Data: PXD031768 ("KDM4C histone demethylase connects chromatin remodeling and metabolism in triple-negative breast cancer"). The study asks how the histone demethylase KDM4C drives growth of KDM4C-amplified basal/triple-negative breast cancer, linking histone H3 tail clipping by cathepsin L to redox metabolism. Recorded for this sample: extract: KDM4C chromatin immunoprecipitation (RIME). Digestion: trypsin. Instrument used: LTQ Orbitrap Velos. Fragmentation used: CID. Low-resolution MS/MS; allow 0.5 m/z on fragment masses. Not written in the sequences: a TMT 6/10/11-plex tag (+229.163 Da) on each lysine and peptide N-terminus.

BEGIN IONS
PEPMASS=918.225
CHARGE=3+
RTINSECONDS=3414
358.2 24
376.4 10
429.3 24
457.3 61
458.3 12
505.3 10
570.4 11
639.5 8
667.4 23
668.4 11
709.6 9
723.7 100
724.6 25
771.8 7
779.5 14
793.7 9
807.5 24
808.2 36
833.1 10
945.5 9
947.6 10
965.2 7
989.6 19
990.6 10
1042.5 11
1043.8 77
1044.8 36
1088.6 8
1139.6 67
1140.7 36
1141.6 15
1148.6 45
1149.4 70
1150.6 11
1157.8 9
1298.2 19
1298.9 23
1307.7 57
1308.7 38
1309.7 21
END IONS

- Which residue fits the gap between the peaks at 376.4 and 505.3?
  The residue matching the gap of 128.9 is glutamate (E), residue mass 129.0.

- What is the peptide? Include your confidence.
    AGVPLPPNLKPAPPPTIEEK | confident

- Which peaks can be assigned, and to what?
  b2 = 358.2, y1 = 376.4, a3 = 429.3, b3 = 457.3, b3 isotope = 458.3, y2 = 505.3, y8 2+ = 570.4, b5 = 667.4, b5 isotope = 668.4, b10 2+ = 723.7, b11 2+ = 771.8, b12 2+ = 807.5, y11 2+ = 833.1, y6 = 945.5, y7 = 1042.5, y15 2+ = 1043.8, b9 = 1088.6, y8 = 1139.6, y8 isotope = 1140.7, y17 2+ = 1148.6, y10 = 1307.7, y10 isotope = 1308.7

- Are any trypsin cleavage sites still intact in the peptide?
  Missed cleavages: none.

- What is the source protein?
  Protein SON (SON, P18583), residues 2073 to 2092.

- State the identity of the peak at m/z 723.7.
  m/z 723.7: b10 2+, the first 10 residues (AGVPLPPNLK), charge 2+.

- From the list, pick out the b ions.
  b2, b3, b5, b9, b10, b11 and b12.